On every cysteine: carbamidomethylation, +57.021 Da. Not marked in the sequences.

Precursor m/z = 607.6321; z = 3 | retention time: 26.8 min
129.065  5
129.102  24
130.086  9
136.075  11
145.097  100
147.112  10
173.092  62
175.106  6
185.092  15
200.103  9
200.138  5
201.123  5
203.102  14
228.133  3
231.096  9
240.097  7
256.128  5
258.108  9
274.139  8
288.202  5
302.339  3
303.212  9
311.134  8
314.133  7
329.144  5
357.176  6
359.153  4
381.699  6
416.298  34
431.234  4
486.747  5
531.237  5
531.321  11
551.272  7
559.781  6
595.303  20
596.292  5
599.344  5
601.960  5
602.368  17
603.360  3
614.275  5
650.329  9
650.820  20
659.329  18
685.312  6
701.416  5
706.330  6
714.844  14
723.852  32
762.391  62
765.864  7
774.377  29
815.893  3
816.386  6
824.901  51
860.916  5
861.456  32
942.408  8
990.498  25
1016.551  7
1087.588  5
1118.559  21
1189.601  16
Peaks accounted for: y1 = 147.11; y2 = 303.21; y3 = 416.30; y4 = 531.32; y5 = 602.37; y6 = 762.39; y6++ = 381.70; y7 = 861.46; y7++ = 431.23; y8 = 990.50; y9 = 1118.56; y9++ = 559.78; y10 = 1189.60; y10++ = 595.30; y11++ = 659.33; y12++ = 723.85; y13++ = 774.38; y14++ = 824.90; b2 = 173.09; b3 = 274.14; y1-H2O = 129.10; y1-NH3 = 130.09; y3-NH3++ = 200.14; y8-H2O++ = 486.75; y9-NH3++ = 551.27; y11-H2O++ = 650.33; y11-NH3++ = 650.82; y12-H2O++ = 714.84; y13-NH3++ = 765.86; y14-H2O++ = 815.89; y14-NH3++ = 816.39; b3-H2O = 256.13; b4-H2O = 357.18; b6-H2O = 614.28; b7-H2O = 685.31; b9-H2O = 942.41; a2 = 145.10; prec-NH3+++ = 601.96; internal-TT-CO = 175.11; internal-TT-H2O = 185.09; internal-QA = 200.10; internal-TT = 203.10; internal-TE = 231.10; internal-EQ-H2O = 240.10; internal-EQ = 258.11; internal-EQA-H2O = 311.13; internal-EQA = 329.14; internal-TEQ = 359.15
Best candidate: TATTEQAQEVCADIRK - 0.99
PTMs: only the fixed ones
Chemical formula: C73H125N23O29S
Theoretical neutral mass: 1819.8734 Da
Mass error: +0.6 ppm
Explained intensity: 90%
Residues the ladder does not order: T1-A2

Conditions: Digestion was done with trypsin.